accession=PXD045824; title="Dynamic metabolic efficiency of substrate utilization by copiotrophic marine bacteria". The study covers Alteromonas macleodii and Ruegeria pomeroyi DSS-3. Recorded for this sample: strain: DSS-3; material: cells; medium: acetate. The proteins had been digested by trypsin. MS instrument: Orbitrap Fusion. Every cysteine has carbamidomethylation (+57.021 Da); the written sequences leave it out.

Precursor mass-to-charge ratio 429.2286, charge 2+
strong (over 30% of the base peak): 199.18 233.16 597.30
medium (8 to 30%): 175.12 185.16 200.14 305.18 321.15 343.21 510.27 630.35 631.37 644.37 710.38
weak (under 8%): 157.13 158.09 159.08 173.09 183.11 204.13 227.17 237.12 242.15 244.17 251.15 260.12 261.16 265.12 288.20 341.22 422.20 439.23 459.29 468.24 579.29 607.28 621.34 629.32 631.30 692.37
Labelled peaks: 158.09 (y1-NH3), 159.08 (internal SA), 173.09 (internal AT), 175.12 (y1), 233.16 (a2), 237.12 (internal TY-CO), 260.12 (internal SAT), 261.16 (b2), 265.12 (internal TY), 321.15 (y2-NH3), 422.20 (y3-NH3), 439.23 (y3), 510.27 (y4), 579.29 (y5-H2O), 597.30 (y5), 692.37 (y6-H2O), 710.38 (y6)
Proposed sequence: FLSATYR
Conf.: near certain, 99%
Other candidates: none close
Modifications: none; Chemical formula: C40H60N10O11; Theoretical neutral mass: 856.4443 Da; Share of listed intensity explained: 59%; Bonds covered: 5 of 6; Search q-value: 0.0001; Source protein: Arsenite methyltransferase (SPO2690, Q5LQ06); Location: 244-250; Measured neutral mass: 856.443 Da; Order taken from the database: T5-Y6